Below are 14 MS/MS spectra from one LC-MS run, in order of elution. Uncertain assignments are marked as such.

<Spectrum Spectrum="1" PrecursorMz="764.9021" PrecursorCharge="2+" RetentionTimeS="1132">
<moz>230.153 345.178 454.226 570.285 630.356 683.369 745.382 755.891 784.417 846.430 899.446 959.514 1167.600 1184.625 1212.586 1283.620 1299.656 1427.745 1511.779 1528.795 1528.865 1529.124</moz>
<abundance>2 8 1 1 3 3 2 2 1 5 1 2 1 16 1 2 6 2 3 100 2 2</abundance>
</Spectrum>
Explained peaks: no assignments
Best hit: unidentified

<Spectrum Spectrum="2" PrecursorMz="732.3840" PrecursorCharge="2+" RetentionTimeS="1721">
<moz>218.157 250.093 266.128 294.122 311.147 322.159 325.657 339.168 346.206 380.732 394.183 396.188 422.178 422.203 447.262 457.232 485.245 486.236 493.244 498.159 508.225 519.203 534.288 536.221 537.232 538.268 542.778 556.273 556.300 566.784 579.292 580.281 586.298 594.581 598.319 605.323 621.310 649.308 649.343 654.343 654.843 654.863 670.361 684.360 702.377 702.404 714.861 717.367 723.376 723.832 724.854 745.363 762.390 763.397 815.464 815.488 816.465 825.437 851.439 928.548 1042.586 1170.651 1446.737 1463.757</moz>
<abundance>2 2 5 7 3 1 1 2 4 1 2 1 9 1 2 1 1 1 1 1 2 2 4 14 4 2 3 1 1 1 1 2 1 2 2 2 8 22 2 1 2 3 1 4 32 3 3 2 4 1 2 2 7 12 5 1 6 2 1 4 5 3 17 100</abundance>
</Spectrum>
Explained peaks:
y4+ 346.206
y5+ 447.262
y6+ 534.288
y7+ 605.323
y8+ 702.377
y9+ 815.464
y10+ 928.548
y11+ 1042.586
y12+ 1170.651
b3+ 294.122
b4+ 422.178
b5+ 536.221
b6+ 649.308
b7+ 762.390
y8-H2O+ 684.360
b5-NH3+ 519.203
b7-NH3+ 745.363
b9-NH3++ 457.232
b12-H2O++ 579.292
a3+ 266.128
a4+ 394.183
a5+ 508.225
a6+ 621.310
parent-H2O++ 723.376
parent+ 1463.757
Best hit: [Formyl]-GAHQNIIPASTGAAK - probable

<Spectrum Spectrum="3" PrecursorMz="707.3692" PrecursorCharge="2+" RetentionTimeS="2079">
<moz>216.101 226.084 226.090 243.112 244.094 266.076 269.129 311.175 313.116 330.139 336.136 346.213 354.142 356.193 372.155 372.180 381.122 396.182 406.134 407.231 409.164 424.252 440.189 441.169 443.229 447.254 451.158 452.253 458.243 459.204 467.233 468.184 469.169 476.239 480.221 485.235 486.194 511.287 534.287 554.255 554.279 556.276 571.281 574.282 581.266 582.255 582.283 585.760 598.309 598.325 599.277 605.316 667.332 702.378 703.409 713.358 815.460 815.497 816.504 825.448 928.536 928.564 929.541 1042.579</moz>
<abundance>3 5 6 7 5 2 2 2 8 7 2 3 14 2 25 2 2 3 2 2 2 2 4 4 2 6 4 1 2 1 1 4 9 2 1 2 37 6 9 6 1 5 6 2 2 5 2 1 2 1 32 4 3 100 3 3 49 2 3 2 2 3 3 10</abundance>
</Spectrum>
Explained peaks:
y4+ 346.213
y5+ 447.254
y6+ 534.287
y7+ 605.316
y8+ 702.378
y9+ 815.460
y10+ 928.536
y11+ 1042.579
b3+ 244.094
b4+ 372.155
b5+ 486.194
b6+ 599.277
b3-H2O+ 226.084
b4-H2O+ 354.142
b5-H2O+ 468.184
b5-NH3+ 469.169
b6-H2O+ 581.266
b6-NH3+ 582.255
a3+ 216.101
a6+ 571.281
internal SQN 330.139
internal QNI 356.193
internal PASTGA 485.235
Best hit: [Formyl]-GASQNIIPASTGAAK - probable

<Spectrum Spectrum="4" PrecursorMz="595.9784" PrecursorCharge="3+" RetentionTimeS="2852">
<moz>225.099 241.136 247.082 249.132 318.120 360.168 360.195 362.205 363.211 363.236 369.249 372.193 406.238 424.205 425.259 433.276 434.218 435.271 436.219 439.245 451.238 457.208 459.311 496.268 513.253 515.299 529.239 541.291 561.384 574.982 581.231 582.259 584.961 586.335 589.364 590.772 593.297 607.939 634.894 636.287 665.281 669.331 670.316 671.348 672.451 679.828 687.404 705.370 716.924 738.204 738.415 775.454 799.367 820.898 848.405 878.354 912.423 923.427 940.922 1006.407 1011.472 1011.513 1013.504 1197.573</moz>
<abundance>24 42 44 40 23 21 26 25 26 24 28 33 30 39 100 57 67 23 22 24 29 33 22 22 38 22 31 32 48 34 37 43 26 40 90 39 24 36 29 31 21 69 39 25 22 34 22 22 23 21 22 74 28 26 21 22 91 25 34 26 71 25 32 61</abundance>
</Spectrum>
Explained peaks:
y3+ 425.259
y5+ 669.331
y7+ 912.423
y8+ 1011.472
y9+ 1197.573
y11++ 705.370
b5+ 589.364
b6+ 775.454
y9-NH3++ 590.772
y13-NH3++ 820.898
b3-NH3+ 360.195
internal WVNE 529.239
Best hit: KTFLVWVNEEDHLR - favoured

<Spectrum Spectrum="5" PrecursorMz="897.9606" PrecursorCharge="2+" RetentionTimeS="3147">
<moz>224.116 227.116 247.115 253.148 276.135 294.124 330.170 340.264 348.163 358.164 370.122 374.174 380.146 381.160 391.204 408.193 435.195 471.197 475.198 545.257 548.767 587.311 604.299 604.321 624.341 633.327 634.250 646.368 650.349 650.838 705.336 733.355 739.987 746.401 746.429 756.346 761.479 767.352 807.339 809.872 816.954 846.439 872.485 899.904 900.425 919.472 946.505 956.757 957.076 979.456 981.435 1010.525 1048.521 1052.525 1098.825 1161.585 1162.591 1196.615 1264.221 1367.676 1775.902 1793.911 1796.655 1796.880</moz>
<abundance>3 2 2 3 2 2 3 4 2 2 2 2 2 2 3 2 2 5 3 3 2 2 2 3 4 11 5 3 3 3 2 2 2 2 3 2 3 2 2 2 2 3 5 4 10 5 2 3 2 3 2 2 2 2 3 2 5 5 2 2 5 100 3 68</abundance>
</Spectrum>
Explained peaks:
y6+ 646.368
y9+ 919.472
y10+ 1048.521
y11+ 1161.585
b3+ 391.204
b5+ 633.327
b6+ 746.401
b8+ 946.505
b3-NH3+ 374.174
b12-H2O++ 650.838
parent+ 1793.911
y11+ isotope 1162.591
Best hit: KFDEILEASDGIMVAR with an M+1 precursor - favoured

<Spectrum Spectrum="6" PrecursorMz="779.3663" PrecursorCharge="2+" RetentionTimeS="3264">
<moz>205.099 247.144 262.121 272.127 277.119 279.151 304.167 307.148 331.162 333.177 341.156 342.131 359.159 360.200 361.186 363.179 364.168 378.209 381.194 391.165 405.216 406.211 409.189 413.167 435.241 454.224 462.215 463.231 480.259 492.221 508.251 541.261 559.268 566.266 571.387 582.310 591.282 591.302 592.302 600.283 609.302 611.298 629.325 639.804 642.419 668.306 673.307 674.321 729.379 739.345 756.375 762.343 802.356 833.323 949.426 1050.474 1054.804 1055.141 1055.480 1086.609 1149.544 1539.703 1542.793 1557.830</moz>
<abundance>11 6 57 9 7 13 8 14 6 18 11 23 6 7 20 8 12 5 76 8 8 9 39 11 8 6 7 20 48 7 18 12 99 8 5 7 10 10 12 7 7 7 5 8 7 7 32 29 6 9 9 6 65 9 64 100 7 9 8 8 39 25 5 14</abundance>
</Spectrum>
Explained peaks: no assignments
Best hit: none found

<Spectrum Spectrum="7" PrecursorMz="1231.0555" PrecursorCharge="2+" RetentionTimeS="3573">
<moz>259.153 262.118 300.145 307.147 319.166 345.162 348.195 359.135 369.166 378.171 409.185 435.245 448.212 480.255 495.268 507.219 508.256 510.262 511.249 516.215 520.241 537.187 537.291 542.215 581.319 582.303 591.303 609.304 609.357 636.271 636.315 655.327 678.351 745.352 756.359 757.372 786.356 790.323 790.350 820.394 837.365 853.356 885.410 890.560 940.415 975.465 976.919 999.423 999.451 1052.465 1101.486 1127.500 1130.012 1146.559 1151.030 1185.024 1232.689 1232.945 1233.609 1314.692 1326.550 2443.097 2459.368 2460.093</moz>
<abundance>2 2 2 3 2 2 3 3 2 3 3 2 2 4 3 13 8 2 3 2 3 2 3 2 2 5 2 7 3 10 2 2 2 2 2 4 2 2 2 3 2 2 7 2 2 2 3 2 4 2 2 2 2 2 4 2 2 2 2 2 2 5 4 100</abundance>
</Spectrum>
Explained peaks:
y3+ 319.166
y5+ 507.219
y6+ 636.271
y8+ 820.394
y18++ 976.919
b3+ 262.118
b4+ 409.185
b5+ 508.256
b6+ 609.304
b7+ 756.359
b8+ 885.410
b9+ 999.451
b12+ 1326.550
b6-H2O+ 591.303
parent+ 2460.093
Best hit: GFGFVTFENPDDAKDALEGMN[Deamidated]GK with an M+1 precursor - favoured

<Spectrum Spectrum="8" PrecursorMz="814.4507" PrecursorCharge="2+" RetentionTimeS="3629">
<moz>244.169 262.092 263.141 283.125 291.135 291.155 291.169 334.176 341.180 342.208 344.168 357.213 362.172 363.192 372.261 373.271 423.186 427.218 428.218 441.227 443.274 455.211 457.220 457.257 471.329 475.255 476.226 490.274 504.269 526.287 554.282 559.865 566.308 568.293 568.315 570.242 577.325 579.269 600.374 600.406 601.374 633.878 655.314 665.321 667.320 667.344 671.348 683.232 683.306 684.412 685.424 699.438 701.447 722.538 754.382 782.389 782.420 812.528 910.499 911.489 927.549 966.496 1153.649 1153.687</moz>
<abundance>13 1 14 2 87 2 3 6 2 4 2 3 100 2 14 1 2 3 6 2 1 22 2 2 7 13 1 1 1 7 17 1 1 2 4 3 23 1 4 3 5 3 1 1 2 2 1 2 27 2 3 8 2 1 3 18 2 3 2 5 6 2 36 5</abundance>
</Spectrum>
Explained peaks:
y2+ 244.169
y3+ 372.261
y4+ 471.329
y5+ 600.374
y6+ 699.438
y7+ 812.528
y8+ 927.549
y10+ 1153.649
y10++ 577.325
y11++ 633.878
b2+ 291.135
b3+ 362.172
b4+ 475.255
y10-H2O++ 568.315
a2+ 263.141
a3+ 334.176
internal EVK 357.213
internal LPED 455.211
internal PEDLV 554.282
Best hit: [Formyl]-VYALPEDLVEVKPK - probable

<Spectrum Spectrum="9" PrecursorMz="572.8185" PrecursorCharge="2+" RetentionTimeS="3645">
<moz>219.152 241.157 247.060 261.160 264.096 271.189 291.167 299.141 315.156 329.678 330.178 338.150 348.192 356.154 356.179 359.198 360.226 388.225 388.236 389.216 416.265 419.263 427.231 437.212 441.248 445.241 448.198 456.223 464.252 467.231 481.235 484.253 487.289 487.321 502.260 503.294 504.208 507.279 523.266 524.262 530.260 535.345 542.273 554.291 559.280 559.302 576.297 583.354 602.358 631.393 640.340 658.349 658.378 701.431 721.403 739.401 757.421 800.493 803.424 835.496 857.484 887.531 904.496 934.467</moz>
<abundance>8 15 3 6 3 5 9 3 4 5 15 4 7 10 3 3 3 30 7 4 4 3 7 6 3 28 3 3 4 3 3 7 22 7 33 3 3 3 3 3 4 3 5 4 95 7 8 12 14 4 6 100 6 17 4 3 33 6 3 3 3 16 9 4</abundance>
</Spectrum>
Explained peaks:
y3+ 291.167
y4+ 348.192
y5+ 445.241
y6+ 502.260
y7+ 559.280
y8+ 658.349
y8++ 329.678
y9+ 757.421
y10+ 904.496
b2+ 241.157
b3+ 388.225
b4+ 487.289
y4-H2O+ 330.178
y5-H2O+ 427.231
y6-H2O+ 484.253
y8-H2O+ 640.340
y9-H2O+ 739.401
a3+ 360.226
Best hit: [Formyl]-IVFVVGGPGSGK - probable

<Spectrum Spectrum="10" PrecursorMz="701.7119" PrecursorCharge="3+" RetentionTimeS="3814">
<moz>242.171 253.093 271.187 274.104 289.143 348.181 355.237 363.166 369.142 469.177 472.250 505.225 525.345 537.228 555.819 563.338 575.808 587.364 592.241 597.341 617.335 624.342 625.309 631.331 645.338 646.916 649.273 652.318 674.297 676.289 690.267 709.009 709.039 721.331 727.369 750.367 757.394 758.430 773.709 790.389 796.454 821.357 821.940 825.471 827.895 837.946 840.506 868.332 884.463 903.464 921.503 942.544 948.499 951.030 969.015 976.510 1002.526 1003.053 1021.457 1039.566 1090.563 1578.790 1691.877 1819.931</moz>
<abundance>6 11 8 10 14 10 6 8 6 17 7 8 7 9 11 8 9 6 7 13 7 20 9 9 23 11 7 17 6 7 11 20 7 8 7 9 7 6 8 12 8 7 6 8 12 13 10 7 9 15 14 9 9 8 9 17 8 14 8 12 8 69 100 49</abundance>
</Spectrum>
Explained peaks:
y5+ 645.338
y6+ 758.430
y8+ 942.544
y10++ 555.819
y11++ 624.342
y14+ 1578.790
y15+ 1691.877
y16+ 1819.931
y18++ 1002.526
Best hit: VAIQLN[Deamidated]DTHPALAIPELMR - probable

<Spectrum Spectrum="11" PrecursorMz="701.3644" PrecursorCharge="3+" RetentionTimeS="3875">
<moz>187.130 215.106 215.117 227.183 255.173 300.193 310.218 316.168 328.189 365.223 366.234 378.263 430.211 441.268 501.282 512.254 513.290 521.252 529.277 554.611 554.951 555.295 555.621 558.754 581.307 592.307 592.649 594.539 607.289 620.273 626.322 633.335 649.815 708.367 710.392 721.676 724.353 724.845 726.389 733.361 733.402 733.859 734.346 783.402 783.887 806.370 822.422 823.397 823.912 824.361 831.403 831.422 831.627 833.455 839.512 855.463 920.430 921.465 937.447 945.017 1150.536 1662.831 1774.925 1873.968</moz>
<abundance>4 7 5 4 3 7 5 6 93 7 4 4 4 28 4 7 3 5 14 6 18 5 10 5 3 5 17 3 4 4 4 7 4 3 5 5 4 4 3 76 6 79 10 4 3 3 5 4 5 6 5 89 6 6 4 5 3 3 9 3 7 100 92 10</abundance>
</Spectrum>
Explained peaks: no assignments
Best hit: unassigned

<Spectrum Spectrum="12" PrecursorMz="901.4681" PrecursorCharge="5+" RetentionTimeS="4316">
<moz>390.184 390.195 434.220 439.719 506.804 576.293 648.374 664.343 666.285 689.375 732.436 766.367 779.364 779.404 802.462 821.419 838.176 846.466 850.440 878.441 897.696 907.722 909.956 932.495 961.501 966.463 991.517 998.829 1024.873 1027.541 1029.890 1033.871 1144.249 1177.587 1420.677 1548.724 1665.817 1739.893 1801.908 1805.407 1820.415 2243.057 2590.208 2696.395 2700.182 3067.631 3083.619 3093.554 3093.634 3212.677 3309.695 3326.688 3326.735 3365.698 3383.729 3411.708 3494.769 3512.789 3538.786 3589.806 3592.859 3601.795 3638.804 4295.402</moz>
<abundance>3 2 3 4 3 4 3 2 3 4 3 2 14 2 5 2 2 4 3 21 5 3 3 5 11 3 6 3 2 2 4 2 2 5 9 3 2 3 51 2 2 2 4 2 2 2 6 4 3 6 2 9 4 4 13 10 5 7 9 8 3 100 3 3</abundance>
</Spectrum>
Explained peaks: no assignments
Best hit: no reliable match

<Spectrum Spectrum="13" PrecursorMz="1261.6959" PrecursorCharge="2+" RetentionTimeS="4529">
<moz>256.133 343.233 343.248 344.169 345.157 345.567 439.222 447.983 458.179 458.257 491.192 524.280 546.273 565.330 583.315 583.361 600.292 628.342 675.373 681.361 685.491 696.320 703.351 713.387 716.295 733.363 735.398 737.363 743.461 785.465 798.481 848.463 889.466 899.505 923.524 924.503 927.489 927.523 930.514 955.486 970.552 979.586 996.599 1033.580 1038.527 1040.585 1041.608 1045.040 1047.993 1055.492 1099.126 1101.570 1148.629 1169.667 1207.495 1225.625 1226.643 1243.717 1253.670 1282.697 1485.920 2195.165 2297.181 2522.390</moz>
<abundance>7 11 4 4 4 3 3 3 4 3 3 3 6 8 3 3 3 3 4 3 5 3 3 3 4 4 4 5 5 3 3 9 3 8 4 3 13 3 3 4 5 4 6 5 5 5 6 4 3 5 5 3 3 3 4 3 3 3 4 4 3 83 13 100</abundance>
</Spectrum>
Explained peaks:
y3+ 343.233
y4+ 458.257
y8+ 798.481
y9+ 899.505
y10+ 970.552
y11+ 1041.608
y12+ 1169.667
Best hit: LLNPGSC[Carbamidomethyl]LALLEAQAATGGIIDPVK with an M+1 precursor - uncertain; LLN[Deamidated]PGSC[Carbamidomethyl]LALLEAQAATGGIIDPVK - outside chance
The 1 Da shift has two readings: isotope or deamidation.

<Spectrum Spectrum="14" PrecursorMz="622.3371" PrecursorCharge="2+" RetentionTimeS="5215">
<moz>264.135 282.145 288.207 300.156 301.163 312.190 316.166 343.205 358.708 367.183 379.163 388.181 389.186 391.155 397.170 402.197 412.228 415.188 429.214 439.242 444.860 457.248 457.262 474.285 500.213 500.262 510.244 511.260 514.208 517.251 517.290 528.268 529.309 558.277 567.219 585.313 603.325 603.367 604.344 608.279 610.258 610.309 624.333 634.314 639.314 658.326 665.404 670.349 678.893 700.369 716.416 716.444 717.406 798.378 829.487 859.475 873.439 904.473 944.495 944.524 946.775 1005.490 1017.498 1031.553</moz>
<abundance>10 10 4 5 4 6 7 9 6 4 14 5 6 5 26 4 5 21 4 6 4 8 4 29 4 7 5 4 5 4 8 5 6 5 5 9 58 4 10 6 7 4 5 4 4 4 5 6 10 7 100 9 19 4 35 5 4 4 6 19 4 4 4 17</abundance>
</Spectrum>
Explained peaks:
y2+ 288.207
y3+ 474.285
y4+ 603.325
y5+ 716.416
y5++ 358.708
y6+ 829.487
y7+ 944.524
y8+ 1031.553
b3+ 300.156
b4+ 415.188
b5+ 528.268
y3-NH3+ 457.262
y4-H2O+ 585.313
b3-H2O+ 282.145
b4-H2O+ 397.170
internal LEW 429.214
Best hit: [Formyl]-LASDLLEWIR - probable

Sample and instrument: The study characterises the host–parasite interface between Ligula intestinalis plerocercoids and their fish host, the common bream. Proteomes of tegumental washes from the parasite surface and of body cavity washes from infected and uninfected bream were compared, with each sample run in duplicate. The sample: extract: PBS wash with protease inhibitors. Digestion was done with trypsin. Which instrument? timsTOF Pro.